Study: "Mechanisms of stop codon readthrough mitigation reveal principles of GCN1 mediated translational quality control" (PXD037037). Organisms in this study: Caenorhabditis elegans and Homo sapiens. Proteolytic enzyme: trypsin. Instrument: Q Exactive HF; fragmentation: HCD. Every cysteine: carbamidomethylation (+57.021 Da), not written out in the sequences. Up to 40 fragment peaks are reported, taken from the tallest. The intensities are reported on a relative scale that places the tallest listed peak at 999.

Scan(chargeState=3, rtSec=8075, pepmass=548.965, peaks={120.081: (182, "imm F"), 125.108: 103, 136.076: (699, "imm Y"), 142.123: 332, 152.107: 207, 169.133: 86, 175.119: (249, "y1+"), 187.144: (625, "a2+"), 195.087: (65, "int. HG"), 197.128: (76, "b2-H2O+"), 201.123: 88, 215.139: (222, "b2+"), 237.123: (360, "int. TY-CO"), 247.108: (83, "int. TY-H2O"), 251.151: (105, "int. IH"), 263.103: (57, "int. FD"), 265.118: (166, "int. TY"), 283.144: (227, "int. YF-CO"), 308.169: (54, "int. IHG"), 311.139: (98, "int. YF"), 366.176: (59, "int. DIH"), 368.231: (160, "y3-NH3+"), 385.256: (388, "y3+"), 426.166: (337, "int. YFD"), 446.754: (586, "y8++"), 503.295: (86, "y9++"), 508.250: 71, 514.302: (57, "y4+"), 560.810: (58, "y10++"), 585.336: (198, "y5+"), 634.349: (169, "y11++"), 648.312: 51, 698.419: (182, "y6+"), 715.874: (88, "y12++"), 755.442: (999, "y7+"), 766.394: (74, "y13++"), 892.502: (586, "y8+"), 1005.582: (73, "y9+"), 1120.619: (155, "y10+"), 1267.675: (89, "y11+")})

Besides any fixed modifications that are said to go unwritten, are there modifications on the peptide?
Modifications to report: none.

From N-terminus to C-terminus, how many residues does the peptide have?
It has 14 residues.

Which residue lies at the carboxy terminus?
R (arginine).

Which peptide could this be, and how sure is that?
LTYFDIHGLAEPIR
Confidence: high

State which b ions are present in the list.
b2.

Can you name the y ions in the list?
y1, y3, y4, y5, y6, y7, y8, y9, y10, y11, y12 and y13.